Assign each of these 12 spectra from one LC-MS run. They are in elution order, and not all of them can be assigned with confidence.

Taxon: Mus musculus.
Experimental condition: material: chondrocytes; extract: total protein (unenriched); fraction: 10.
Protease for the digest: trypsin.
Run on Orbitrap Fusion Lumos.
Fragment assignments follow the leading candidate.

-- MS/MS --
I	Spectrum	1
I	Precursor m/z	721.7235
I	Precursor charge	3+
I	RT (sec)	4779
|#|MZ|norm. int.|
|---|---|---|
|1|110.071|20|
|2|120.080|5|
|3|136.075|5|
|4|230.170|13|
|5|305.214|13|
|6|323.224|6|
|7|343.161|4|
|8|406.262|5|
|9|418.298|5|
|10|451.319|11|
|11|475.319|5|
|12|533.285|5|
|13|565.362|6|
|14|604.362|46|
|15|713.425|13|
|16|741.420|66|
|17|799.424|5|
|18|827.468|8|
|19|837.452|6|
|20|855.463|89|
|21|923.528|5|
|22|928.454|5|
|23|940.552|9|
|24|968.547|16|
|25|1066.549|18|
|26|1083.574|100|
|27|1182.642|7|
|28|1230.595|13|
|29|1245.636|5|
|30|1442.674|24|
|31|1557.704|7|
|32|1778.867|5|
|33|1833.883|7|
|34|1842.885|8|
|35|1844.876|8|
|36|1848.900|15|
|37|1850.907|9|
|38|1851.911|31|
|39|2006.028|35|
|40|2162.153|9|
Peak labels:
451.319 y1
565.362 y2
799.424 y4
1245.636 y8
406.262 b1
120.080 imm. F
305.214 intact tag
Peptide call: [+304.2071]-TGQEVVFVAEPDNK[+304.2071] plus a sodium ion in place of a proton (+21.982 Da), site not determined
Posterior probability: 40%
Measured neutral mass: 2162.149 Da

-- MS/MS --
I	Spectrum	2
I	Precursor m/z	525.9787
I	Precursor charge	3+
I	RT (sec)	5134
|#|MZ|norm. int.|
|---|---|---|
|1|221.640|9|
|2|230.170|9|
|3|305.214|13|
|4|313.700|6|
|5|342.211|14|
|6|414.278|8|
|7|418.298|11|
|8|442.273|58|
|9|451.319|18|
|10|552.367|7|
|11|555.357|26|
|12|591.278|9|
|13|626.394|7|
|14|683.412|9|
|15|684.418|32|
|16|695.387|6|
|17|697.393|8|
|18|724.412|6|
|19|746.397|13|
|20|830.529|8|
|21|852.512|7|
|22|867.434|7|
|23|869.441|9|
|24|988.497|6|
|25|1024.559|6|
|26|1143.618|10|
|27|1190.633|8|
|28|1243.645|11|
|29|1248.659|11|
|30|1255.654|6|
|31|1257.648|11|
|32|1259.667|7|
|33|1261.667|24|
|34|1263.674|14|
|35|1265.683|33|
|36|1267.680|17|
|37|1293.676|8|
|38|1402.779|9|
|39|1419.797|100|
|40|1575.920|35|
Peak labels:
451.319 y1
552.367 y2
746.397 y4
418.298 b1
830.529 b5
1024.559 b7
1575.920 precursor
305.214 intact tag
Peptide call: [+304.2071]-IIALDGDTK[+304.2071] + a sodium ion in place of a proton (+21.982 Da) (site open)
Posterior probability: 40%
Measured neutral mass: 1574.914 Da

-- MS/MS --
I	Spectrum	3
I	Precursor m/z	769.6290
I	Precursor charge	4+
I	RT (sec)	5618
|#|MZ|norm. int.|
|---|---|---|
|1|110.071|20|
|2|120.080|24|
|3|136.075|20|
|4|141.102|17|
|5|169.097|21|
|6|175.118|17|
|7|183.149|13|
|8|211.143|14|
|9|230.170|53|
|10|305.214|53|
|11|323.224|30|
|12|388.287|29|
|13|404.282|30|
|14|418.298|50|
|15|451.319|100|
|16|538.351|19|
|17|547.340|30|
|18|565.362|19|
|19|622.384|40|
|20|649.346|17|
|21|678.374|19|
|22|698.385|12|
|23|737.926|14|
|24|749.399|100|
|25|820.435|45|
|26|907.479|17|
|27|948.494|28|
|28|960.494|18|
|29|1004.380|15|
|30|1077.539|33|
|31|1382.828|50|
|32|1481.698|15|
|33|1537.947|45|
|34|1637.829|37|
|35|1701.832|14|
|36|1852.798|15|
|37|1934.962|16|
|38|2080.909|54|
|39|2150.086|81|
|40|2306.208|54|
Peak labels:
451.319 y1
565.362 y2
622.384 y3
1701.832 y12
418.298 b1
547.340 b2
749.399 b4
820.435 b5
948.494 b6
1077.539 b7
1852.798 b14
2080.909 b16
1637.829 y12-CH4SO
1934.962 y15-CH4SO
141.102 int(PA-CO)
169.097 int(PA)
305.214 intact tag
Peptide call: [+304.2071]-IESDAQEPAEPEDDLDIM[+15.9949]LGNK[+304.2071], carrying a sodium ion in place of a proton (+21.982 Da) at an undetermined site
Posterior probability: 80%
Other possibilities: [+304.2071]-IESDAQEPAEP[+15.9949]EDDLDIMLGNK[+304.2071] plus a sodium ion in place of a proton (+21.982 Da), site not determined - 5%
Measured neutral mass: 3074.487 Da

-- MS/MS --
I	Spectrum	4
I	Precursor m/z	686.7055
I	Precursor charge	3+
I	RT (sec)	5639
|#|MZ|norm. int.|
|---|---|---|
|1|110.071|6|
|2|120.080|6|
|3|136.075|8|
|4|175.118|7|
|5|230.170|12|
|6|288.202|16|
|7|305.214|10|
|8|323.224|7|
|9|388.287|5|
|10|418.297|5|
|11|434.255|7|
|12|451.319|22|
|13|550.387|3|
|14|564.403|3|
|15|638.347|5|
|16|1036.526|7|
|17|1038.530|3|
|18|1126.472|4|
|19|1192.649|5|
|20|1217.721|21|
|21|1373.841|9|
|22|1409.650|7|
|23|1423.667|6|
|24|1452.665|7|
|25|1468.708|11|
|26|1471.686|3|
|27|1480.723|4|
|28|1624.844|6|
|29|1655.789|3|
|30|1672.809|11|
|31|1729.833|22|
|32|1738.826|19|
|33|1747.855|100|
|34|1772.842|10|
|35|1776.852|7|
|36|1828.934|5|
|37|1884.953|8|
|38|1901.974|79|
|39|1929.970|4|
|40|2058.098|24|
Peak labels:
451.319 y1
550.387 y2
1192.649 y7
1624.844 y11
434.255 b1
638.347 b3
1409.650 b9
2058.098 precursor
120.080 imm. F
136.075 imm. Y
305.214 intact tag
Peptide call: [+304.2071]-EGFVEYTEQVVK[+304.2071] with a sodium ion in place of a proton (+21.982 Da) (unlocalised)
Posterior probability: 40%
Measured neutral mass: 2057.095 Da

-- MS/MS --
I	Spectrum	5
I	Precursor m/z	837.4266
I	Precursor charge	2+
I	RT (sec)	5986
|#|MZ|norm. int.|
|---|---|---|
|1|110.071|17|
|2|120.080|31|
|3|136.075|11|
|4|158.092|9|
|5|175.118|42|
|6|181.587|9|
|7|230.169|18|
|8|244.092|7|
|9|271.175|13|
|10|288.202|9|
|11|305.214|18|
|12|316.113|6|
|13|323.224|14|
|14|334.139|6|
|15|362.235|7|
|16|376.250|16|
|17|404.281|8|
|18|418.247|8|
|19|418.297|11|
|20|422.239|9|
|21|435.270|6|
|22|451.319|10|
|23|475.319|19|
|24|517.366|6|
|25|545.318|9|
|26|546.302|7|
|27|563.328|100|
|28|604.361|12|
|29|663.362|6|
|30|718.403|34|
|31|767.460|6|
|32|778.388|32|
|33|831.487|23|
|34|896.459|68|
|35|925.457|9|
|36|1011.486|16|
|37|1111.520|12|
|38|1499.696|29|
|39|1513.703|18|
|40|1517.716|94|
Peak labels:
175.118 y1
288.202 y2
435.270 y3
563.328 y4
896.459 y7
1011.486 y8
362.235 b1
663.362 b4
778.388 b5
925.457 b6
1111.520 b8
158.092 y1-NH3
271.175 y2-NH3
418.247 y3-NH3
545.318 y4-H2O
546.302 y4-NH3
244.092 int(DQ)
316.113 int(AED)
334.139 int(DFA)
120.080 imm. F
305.214 intact tag
Peptide call: [+304.2071]-GTAEDFADQFLR
Posterior probability: 99%
PTMs: a TMTpro tag on the N-terminus | Molecular formula: C68[13C]7H113N17[15N]2O24 | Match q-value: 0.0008 | Measured neutral mass: 1672.839 Da

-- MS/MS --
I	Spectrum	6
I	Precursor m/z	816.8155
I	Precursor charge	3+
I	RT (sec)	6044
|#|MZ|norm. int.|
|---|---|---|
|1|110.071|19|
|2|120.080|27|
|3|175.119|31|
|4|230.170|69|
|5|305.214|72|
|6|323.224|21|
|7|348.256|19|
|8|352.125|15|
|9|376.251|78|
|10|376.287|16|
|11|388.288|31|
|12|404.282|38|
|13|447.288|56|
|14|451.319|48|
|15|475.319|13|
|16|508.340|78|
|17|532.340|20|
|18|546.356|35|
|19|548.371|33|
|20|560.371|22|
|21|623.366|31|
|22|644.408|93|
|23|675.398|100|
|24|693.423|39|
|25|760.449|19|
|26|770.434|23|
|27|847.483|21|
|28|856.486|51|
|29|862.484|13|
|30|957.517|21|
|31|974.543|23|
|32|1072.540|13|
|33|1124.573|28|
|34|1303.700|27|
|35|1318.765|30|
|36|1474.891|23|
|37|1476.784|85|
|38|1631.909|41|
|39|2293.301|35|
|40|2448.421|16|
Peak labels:
175.119 y1
644.408 y6
856.486 y8
1474.891 y11
404.282 b1
532.340 b2
760.449 b4
974.543 b6
957.517 b6-NH3
376.287 a1
2448.421 precursor
305.214 intact tag
Peptide call: [+304.2071]-VQIDVDVSK[+304.2071]PDLTAALR
Posterior probability: 90%
PTMs: a TMTpro tag on the N-terminus and a TMTpro tag on K9 | Molecular formula: C96[13C]14H188N24[15N]4O33 | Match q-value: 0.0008 | Measured neutral mass: 2447.425 Da

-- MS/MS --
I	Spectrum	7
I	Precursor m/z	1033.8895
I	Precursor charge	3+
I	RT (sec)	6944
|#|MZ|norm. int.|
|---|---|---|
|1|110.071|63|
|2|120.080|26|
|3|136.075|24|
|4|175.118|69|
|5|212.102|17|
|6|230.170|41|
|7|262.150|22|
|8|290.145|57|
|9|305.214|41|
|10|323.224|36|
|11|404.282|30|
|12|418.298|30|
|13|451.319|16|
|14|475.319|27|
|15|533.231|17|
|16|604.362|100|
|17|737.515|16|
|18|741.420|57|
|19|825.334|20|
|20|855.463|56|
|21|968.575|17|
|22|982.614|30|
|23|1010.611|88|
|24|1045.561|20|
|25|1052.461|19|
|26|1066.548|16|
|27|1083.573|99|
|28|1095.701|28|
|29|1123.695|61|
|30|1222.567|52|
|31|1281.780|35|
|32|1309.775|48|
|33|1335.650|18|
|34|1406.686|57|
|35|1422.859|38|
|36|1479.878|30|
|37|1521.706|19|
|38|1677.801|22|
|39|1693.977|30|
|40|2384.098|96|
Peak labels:
175.118 y1
290.145 y2
533.231 y4
825.334 y6
1052.461 y8
1222.567 y10
1335.650 y11
1406.686 y12
1521.706 y13
1677.801 y15
737.515 b1
1010.611 b4
1123.695 b5
1309.775 b6
1422.859 b7
1479.878 b8
1693.977 b10
982.614 a4
1095.701 a5
1281.780 a6
136.075 imm. Y
305.214 intact tag
Peptide call: [+304.2071]-K[+304.2071]GSELWLGVDALGLNIYEQN[+0.9840]DR
Posterior probability: 98%
PTMs: a TMTpro tag on the N-terminus, a TMTpro tag on K1 and deamidation on N20 | Molecular formula: C126[13C]14H221N31[15N]4O43 | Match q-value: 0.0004 | Measured neutral mass: 3098.647 Da

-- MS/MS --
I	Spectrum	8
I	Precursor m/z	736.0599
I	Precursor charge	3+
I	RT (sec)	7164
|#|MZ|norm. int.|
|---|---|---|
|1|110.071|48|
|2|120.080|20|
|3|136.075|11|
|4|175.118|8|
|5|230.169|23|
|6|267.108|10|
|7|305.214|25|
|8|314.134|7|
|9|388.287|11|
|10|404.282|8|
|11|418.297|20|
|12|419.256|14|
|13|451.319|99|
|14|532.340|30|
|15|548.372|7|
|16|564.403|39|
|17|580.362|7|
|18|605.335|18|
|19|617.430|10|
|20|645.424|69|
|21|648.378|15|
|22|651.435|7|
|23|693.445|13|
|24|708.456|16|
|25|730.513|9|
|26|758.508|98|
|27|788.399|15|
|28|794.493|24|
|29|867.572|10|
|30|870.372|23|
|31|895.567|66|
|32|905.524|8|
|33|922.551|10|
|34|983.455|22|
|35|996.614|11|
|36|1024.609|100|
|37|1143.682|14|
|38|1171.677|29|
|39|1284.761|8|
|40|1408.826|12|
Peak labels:
451.319 y1
564.403 y2
651.435 y3
708.456 y4
419.256 b1
605.335 b2
870.372 b4
983.455 b5
305.214 intact tag
Peptide call: [+304.2071]-NWC[+47.9847]NLITETAGSLK[+304.2071]
Posterior probability: 90%
PTMs: a TMTpro tag on the N-terminus, trioxidation on C3 and a TMTpro tag on K14 | Molecular formula: C83[13C]14H158N20[15N]4O31S | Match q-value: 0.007 | Measured neutral mass: 2205.158 Da

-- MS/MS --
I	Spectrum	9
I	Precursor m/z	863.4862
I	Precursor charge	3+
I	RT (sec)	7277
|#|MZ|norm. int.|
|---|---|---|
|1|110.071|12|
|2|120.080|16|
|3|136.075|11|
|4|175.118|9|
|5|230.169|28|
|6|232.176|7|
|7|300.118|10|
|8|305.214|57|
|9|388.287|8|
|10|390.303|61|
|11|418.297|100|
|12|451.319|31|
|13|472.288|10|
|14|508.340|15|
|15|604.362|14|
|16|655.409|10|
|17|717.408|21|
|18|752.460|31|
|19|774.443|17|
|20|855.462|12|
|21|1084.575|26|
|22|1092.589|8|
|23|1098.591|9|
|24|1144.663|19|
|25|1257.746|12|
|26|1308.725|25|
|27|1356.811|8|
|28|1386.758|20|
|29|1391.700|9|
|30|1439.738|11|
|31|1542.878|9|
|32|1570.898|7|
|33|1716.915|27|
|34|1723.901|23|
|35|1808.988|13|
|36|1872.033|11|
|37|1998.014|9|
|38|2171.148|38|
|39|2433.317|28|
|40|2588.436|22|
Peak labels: none made
Peptide call: no confident match
Measured neutral mass: 2587.437 Da

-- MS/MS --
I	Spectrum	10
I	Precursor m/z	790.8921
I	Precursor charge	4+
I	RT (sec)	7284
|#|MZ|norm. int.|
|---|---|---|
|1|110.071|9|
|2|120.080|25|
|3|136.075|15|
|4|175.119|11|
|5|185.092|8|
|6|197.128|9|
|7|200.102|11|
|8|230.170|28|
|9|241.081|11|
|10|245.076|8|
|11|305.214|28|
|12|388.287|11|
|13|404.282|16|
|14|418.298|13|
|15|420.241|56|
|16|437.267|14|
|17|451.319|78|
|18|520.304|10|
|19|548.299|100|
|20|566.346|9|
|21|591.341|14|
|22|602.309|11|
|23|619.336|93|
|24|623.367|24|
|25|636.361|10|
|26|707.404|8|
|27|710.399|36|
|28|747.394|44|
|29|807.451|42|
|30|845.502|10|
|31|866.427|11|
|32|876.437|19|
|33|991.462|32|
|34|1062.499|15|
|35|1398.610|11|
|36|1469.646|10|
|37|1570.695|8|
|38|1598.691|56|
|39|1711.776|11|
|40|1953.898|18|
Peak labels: none made
Peptide call: unidentified
Measured neutral mass: 3159.539 Da

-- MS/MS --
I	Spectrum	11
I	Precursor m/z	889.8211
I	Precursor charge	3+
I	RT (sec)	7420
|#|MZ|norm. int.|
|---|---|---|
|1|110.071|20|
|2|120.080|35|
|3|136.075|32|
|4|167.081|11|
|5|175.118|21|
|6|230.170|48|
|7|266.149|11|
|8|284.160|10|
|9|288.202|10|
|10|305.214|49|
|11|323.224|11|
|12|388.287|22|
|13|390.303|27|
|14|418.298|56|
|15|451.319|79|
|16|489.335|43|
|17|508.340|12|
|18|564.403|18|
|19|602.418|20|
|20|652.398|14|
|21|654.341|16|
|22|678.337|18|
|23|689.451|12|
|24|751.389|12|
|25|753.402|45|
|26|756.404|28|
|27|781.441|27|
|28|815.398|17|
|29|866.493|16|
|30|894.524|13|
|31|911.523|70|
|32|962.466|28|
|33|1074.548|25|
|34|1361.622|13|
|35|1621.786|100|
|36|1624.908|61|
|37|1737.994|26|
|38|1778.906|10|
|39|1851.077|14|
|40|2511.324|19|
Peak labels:
451.319 y1
564.403 y2
418.298 b1
489.335 b2
652.398 b3
781.441 b4
894.524 b5
1778.906 b13
390.303 a1
136.075 imm. Y
305.214 intact tag
Peptide call: [+304.2071]-LAYELYTEALGIDPNNIK[+304.2071], carrying a sodium ion in place of a proton (+21.982 Da) at an undetermined site
Posterior probability: 40%
Measured neutral mass: 2666.441 Da

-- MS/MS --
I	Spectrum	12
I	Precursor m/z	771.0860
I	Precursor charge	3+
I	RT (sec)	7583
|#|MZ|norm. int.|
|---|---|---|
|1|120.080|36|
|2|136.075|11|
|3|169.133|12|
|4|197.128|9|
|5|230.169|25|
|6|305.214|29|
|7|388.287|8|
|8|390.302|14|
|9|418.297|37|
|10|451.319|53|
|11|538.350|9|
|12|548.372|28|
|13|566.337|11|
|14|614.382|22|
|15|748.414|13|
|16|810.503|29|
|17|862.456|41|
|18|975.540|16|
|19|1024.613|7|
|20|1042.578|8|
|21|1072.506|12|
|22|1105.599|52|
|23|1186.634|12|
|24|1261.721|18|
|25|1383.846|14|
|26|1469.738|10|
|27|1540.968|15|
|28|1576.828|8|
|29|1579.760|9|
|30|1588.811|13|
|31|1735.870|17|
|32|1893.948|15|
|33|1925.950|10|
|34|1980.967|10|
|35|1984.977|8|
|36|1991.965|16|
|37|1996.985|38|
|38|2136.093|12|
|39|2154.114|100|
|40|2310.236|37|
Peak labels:
451.319 y1
548.372 y2
1576.828 y11
1893.948 y14
418.297 b1
1072.506 b7
1469.738 b11
390.302 a1
120.080 imm. F
305.214 intact tag
Peptide call: [+304.2071]-ITSEAEDLVANFFPK[+304.2071] + a sodium ion in place of a proton (+21.982 Da) (site open)
Posterior probability: 40%
Measured neutral mass: 2310.236 Da